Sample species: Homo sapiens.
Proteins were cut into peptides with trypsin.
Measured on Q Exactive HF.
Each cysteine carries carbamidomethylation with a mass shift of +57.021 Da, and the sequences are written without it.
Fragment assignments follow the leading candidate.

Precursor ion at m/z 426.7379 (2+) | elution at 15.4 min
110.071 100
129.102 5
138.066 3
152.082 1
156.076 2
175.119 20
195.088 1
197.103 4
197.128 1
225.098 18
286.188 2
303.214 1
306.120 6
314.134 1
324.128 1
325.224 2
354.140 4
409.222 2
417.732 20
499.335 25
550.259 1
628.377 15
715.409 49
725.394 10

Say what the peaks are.
| m/z | ion |
|---|---|
| 175.12 | y1+ +R |
| 303.21 | y2+ +K |
| 499.34 | y4+ +PV |
| 628.38 | y5+ +E |
| 715.41 | y6+ +S |
| 225.10 | b2+ +HS |
| 354.14 | b3+ +E |
| 550.26 | b5+ +PV |
| 286.19 | y2-NH3+ |
| 197.10 | a2+ |
| 417.73 | parent-H2O++ |
| 197.13 | int. PV |
| 314.13 | int. SEP |
| 325.22 | int. PVK |
| 110.07 | Imm-H |

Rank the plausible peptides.
HSEPVKR
Posterior probability: 99%

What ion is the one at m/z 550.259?
The identity of the m/z 550.259 peak is b5+: the first 5 residues (HSEPV), charge 1+.

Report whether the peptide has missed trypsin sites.
No cut occurred after K6, so the count is 1.

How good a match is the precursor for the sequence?
By calculation the m/z is 426.7380, which means an error of -0.1 ppm.

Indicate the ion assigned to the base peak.
The ion at m/z 110.071 is Imm-H, corresponding to the immonium ion of histidine.